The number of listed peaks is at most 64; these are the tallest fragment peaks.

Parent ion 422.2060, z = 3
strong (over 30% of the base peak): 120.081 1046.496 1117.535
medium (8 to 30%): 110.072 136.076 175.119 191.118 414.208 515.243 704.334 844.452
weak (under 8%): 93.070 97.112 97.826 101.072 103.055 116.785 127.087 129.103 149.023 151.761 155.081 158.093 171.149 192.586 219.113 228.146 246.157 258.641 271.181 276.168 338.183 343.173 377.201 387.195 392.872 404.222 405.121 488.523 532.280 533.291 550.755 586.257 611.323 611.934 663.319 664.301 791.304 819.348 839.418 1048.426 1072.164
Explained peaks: y1 +R (175.119); y2 +T (276.168); y3 +Q (404.222); y4 +Q (532.280); y6 +GD (704.334); y7 +N[Deamidated] (819.348); y9 +AR (1046.496); y10 +A (1117.535); b2 +FA (219.113); y1-NH3 (158.093); y3-NH3 (387.195); y9-NH3++ (515.243); y10-NH3++ (550.755); a2 (191.118); int(AR) (228.146); int(ARN[Deamidated]) (343.173); int(AARN[Deamidated]) (414.208); Imm-Q (101.072); Imm-F (120.081)
Putative peptide: FAARN[Deamidated]GDQQTR, almost certain, 98%
PTMs: deamidation on N5
Formula: C51H81N19O19
Precursor error: +0.4 ppm
Intensity explained: 68%
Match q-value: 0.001
Protein match: Large ribosomal subunit protein uL6 (rplF, Q9HWF0)
Neutral mass: 1263.596 Da

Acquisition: The sample derives from Pseudomonas aeruginosa BWHPSA046. Sample conditions: strain: PAO1; material: total cell lysate; extract: streptavidin enrichment of desthiobiotin-clicked proteins. The digest was prepared with trypsin. The instrument used was Q Exactive Plus. Multiply charged fragments may be listed at their singly charged m/z, since the data were charge-deconvoluted.